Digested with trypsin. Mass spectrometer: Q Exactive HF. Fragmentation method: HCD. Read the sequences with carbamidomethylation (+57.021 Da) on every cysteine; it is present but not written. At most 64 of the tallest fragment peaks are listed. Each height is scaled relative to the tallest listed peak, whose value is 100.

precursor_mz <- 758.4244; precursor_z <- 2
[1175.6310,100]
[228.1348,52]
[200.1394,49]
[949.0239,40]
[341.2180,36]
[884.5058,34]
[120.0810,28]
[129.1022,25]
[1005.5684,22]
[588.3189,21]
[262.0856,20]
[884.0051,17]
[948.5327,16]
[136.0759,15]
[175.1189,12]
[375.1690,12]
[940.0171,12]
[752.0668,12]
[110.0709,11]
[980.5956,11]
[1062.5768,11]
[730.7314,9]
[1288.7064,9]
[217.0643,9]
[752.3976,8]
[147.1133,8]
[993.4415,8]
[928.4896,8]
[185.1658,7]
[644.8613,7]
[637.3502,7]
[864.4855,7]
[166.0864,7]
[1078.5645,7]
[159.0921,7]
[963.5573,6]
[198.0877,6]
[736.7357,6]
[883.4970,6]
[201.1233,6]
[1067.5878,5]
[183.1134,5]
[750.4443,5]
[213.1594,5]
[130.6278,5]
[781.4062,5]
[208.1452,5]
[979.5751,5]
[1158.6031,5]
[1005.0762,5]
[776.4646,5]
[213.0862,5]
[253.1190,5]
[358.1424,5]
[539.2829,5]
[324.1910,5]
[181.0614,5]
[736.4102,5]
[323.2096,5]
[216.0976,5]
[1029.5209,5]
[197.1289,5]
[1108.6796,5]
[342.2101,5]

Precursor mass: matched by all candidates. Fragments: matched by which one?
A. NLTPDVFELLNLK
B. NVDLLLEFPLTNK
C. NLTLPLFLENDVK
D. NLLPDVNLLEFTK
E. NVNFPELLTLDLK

Candidate D. b and y ions matched to peaks: 5 for A, 1 for B, 4 for C, 12 for D and 1 for E.

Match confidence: 0.99
Peak labels:
m/z 147.1133: y1 +K
m/z 637.3502: y5
m/z 750.4443: y6 +L
m/z 864.4855: y7 +N
m/z 963.5573: y8 +V
m/z 1078.5645: y9 +D
m/z 1175.6310: y10 +P
m/z 588.3189: y10^2
m/z 1288.7064: y11 +L
m/z 644.8613: y11^2
m/z 228.1348: b2 +NL
m/z 341.2180: b3 +L
m/z 129.1022: y1-H2O
m/z 1158.6031: y10-NH3
m/z 323.2096: b3-H2O
m/z 324.1910: b3-NH3
m/z 200.1394: a2
m/z 213.0862: internal PD
m/z 539.2829: internal PDVNL
m/z 120.0810: Imm-F